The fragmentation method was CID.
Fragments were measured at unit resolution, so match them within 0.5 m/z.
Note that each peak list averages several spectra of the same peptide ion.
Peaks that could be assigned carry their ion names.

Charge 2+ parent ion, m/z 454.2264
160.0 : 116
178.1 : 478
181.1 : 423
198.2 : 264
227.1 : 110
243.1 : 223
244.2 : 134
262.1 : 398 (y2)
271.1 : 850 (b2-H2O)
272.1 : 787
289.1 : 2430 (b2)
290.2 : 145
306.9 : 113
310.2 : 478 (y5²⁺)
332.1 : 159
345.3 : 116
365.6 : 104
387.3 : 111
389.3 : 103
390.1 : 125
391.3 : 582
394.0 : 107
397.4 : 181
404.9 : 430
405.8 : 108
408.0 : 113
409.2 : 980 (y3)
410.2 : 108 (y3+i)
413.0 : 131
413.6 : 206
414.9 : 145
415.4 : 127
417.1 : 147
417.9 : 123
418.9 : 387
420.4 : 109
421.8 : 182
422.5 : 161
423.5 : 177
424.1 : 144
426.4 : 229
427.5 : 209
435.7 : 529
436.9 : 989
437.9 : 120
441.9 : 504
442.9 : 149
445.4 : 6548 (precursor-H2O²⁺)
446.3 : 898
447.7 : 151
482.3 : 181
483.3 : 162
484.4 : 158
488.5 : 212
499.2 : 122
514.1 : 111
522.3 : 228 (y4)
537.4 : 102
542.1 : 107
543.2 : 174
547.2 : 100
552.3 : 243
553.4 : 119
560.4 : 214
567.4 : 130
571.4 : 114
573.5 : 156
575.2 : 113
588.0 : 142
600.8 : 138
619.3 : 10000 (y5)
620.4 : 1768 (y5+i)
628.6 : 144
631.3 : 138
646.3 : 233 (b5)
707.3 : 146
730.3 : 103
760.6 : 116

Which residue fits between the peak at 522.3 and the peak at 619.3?
Spacing 97.0 -> proline (P), residue mass 97.1.

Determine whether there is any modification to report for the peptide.
The answer is yes: carbamidomethylation on C1.

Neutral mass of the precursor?
906.438 Da; that is (m/z − 1.00728) times 2.

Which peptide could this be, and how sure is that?
C[+57.0215]QPIFSR - 0.95

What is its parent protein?
Eukaryotic translation initiation factor 2 subunit gamma (tif213, Q09130), residues 291 to 297.

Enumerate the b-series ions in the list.
b2 and b5.

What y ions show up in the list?
y2, y3, y4 and y5.

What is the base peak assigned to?
m/z 619.3 is assigned as y5, that is, the last 5 residues (PIFSR), charge 1+.